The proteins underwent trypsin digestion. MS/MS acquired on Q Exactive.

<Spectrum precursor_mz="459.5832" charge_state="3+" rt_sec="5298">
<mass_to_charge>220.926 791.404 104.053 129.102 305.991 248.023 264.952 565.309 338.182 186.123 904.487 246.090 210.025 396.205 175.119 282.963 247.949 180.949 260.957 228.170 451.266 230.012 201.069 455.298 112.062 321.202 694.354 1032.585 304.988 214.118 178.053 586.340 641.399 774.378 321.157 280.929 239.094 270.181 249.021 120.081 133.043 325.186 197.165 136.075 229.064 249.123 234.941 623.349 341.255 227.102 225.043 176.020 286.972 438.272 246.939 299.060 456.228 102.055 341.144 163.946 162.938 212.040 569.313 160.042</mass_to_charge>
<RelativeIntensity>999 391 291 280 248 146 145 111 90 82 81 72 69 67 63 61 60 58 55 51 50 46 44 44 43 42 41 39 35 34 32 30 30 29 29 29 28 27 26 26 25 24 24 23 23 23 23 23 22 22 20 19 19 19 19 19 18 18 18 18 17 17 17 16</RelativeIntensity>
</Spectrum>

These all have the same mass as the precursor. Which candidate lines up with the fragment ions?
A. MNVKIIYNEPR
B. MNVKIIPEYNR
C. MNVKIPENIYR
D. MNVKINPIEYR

MNVKIPENIYR, choice C.

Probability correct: 99%
Ion assignments:
imm E: 102.06
imm M: 104.05
imm Y: 136.08
y1+: 175.12
b2-NH3+: 229.06
b2+: 246.09
y2-NH3+: 321.16
y2+: 338.18
PEN internal: 341.14
VKI internal: 341.26
y6++: 396.21
y3+: 451.27
NVKI internal: 455.30
b4-NH3+: 456.23
y4+: 565.31
b5-NH3+: 569.31
b5+: 586.34
y10++: 623.35
y5+: 694.35
y6-NH3+: 774.38
y6+: 791.40
y7+: 904.49
y8+: 1032.59